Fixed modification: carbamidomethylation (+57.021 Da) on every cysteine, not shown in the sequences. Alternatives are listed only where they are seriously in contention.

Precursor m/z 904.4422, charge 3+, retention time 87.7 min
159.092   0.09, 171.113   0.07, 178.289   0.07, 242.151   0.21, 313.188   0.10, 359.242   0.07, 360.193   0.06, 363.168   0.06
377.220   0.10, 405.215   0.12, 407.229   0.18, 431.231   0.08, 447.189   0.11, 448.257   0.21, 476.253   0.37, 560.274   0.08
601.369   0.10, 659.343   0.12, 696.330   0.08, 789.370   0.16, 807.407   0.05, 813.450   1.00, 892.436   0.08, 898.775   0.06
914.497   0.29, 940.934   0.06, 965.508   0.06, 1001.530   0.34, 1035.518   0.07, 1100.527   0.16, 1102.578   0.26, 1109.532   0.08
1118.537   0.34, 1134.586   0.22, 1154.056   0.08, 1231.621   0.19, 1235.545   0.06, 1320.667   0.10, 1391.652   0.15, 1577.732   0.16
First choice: GLAYAPYADLVWCETSTPDLELAR, confident, 99%
Modifications: only the fixed ones | Intensity explained: 88% | Protein match: Isocitrate lyase (aceA, P0A9G6) | Protein positions: 276-299 | Residues the ladder does not order: G1-L2, P6-A8, D9-L10, P18-D19, L20-E21, L22-R24
Peak labels:
immonium W 159.09
b(2) 171.11
b(3) 242.15
y(3) 359.24
a(4) 377.22
b(4) 405.22
y(7)++ 407.23
internal PYAD 447.19
a(5) 448.26
b(5) 476.25
internal PYADL 560.27
y(5) 601.37
internal PYADLV 659.34
y(12)++ 696.33
y(13)++ 789.37
b(8) 807.41
y(7) 813.45
precursor-NH3+++ 898.78
y(8) 914.50
y(9) 1001.53
b(10) 1035.52
y(10) 1102.58
y(19)-H2O++ 1109.53
y(19)++ 1118.54
b(11) 1134.59
y(20)++ 1154.06
y(11) 1231.62
b(12) 1320.67
y(12) 1391.65
y(13) 1577.73

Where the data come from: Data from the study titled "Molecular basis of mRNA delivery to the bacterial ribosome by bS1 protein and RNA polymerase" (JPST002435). Organism(s): Escherichia coli. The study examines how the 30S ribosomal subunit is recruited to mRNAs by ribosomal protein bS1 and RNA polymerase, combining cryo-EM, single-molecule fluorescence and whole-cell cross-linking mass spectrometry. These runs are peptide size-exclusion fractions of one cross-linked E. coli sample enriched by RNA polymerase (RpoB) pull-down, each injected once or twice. Proteolytic enzyme: trypsin. Setup: Orbitrap Fusion Lumos, HCD.